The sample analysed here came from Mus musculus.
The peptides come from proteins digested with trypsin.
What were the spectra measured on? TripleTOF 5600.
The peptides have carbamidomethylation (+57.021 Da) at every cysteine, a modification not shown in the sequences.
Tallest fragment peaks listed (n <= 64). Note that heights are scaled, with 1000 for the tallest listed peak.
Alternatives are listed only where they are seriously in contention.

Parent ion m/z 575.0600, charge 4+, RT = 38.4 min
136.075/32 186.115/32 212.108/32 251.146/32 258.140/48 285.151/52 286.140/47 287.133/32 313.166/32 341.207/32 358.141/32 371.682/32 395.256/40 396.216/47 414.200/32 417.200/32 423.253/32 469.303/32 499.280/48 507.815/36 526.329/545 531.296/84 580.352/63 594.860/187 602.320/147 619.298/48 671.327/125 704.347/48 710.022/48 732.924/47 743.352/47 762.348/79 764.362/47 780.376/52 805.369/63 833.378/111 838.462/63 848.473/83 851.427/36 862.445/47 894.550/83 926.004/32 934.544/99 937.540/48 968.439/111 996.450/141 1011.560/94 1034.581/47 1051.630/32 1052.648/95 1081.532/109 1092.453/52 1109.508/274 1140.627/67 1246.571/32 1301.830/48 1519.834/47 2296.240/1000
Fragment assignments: 1051.63 y9 | 526.33 y9 2+ | 594.86 y10 2+ | 732.92 y12 2+ | 848.47 y14 2+ | 602.32 b5 | 762.35 b6 | 833.38 b7 | 417.20 b7 2+ | 996.45 b8 | 1109.51 b9 | 1246.57 b10 | 937.54 y8-NH3 | 926.00 y16-NH3 2+ | 1081.53 a9 | 136.08 Imm-Y
Top hit: RWSTACAYLHPVLSRPNLR (prob. 0.90)
Elemental formula: C102H161N33O26S | Cleavages seen: 6 of 18 | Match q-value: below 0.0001 | Source protein: Choline dehydrogenase, mitochondrial (Chdh, Q8BJ64) | Protein positions: 239-257 | Taxon: Mus musculus | Precursor neutral mass: 2296.211 Da | Order taken from the database: R1-A5, P11-R19